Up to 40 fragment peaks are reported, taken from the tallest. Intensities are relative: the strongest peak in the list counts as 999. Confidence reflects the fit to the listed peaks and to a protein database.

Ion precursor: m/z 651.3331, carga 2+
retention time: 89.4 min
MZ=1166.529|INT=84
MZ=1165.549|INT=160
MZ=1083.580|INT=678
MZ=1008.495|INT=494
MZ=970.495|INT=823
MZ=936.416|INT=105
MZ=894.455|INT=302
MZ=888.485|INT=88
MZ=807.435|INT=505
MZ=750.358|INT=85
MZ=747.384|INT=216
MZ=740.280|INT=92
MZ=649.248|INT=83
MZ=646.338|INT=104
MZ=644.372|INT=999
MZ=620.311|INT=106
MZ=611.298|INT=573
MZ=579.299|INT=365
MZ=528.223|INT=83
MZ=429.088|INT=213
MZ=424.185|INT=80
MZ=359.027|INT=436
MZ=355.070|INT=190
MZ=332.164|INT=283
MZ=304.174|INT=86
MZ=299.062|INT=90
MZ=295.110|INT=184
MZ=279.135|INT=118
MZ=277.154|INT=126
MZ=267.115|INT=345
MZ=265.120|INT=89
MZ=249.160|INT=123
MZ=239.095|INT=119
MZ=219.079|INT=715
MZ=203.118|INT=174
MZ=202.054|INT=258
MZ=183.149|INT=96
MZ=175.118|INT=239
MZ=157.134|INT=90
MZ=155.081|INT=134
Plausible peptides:
1. AM(+15.99)IYYPLTTGR - 99%
Elemental formula: C59H92N14O17S
Calculated mass: 1300.6486 Da
Precursor error: +2.4 ppm
Share of listed intensity explained: 46%
Protein match: Peroxiredoxin (aq_858, O67024)
Order taken from the database: A1-M2, P6-G10
Peaks accounted for:
MZ=1166.529|INT=84 ?
MZ=1165.549|INT=160 ?
MZ=1083.580|INT=678 y9
MZ=1008.495|INT=494 ?
MZ=970.495|INT=823 y8
MZ=936.416|INT=105 ?
MZ=894.455|INT=302 ?
MZ=888.485|INT=88 ?
MZ=807.435|INT=505 y7
MZ=750.358|INT=85 ?
MZ=747.384|INT=216 ?
MZ=740.280|INT=92 ?
MZ=649.248|INT=83 ?
MZ=646.338|INT=104 ?
MZ=644.372|INT=999 y6
MZ=620.311|INT=106 ?
MZ=611.298|INT=573 ?
MZ=579.299|INT=365 ?
MZ=528.223|INT=83 ?
MZ=429.088|INT=213 ?
MZ=424.185|INT=80 internal YYP
MZ=359.027|INT=436 ?
MZ=355.070|INT=190 ?
MZ=332.164|INT=283 b3
MZ=304.174|INT=86 ?
MZ=299.062|INT=90 ?
MZ=295.110|INT=184 ?
MZ=279.135|INT=118 ?
MZ=277.154|INT=126 internal IY
MZ=267.115|INT=345 ?
MZ=265.120|INT=89 ?
MZ=249.160|INT=123 internal IY-CO
MZ=239.095|INT=119 ?
MZ=219.079|INT=715 b2
MZ=203.118|INT=174 ?
MZ=202.054|INT=258 ?
MZ=183.149|INT=96 ?
MZ=175.118|INT=239 y1
MZ=157.134|INT=90 ?
MZ=155.081|INT=134 b2-CH4SO
Probable co-eluting peptide: M(+15.99)FNFTEEQIK (2+, m/z 651.81): b2 295.110, y5 646.338, y6 747.384, y7 894.455, y8 1008.495

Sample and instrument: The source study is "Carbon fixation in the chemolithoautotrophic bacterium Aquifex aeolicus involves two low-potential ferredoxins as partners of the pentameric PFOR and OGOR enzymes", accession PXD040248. The sample was prepared from Aquifex aeolicus. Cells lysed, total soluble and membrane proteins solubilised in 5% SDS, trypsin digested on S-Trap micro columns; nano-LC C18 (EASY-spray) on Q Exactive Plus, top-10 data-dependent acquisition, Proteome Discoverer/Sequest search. Digestion: trypsin. Method used for fragmentation: HCD.